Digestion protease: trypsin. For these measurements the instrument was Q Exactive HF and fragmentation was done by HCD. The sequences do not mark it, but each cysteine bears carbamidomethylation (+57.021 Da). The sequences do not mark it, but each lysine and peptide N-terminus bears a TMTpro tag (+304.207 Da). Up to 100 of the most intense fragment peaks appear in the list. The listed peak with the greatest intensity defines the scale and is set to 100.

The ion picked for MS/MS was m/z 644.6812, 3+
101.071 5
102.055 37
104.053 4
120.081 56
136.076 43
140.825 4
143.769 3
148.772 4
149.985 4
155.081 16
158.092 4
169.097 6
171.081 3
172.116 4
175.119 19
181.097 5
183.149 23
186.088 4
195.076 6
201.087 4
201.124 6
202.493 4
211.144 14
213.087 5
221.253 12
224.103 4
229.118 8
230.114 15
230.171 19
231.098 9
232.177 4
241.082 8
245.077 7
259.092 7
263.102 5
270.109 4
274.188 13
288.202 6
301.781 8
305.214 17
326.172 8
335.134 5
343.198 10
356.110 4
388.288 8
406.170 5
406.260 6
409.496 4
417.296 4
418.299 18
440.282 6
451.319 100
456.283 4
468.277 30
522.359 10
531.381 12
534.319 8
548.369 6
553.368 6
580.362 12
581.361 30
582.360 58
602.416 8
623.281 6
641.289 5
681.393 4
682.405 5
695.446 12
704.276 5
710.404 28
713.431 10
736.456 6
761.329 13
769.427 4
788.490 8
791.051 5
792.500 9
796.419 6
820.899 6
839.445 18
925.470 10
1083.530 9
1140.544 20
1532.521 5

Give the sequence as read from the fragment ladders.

Precursor neutral mass is 1931.022 Da (m/z 644.6812, charge state 3+).

y-ion ladder, read starting at the C-terminus, from H2O plus a proton (19.018):
y1 451.319: +432.301 = K(+304.21)
y2 582.360: +131.041 = M
y3 695.446: +113.086 = L/I
y4 792.500: +97.054 = P
Taking the last y ion from MH+ leaves 1139.53 = a gap that this step does not resolve

b fragments, read from the N-terminus, starting with one proton (1.007):
b1 468.277: +467.270 = Y with the terminal +304.21
b2 581.361: +113.084 = L/I
b3 710.404: +129.043 = E
b4 839.445: +129.041 = E
b? 1140.544: +301.099 = a gap, perhaps D + W

Putting the steps together: YLEE<301.099>PLMK. This is not a full sequence. Leu and Ile weigh the same, so both are written L.

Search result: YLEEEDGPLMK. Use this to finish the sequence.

The gap of 301.099 is EDG, calculated 301.091.
Peptide mass: 1931.021 Da (calculated).

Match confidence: near certain
Assigned peaks:
451.319 → y1
582.360 → y2
695.446 → y3
792.500 → y4
468.277 → b1
581.361 → b2
710.404 → b3
839.445 → b4
1140.544 → b7
440.282 → a1
553.368 → a2
682.405 → a3
270.109 → int(DGP)
102.055 → immonium E
104.053 → immonium M
136.076 → immonium Y
305.214 → intact tag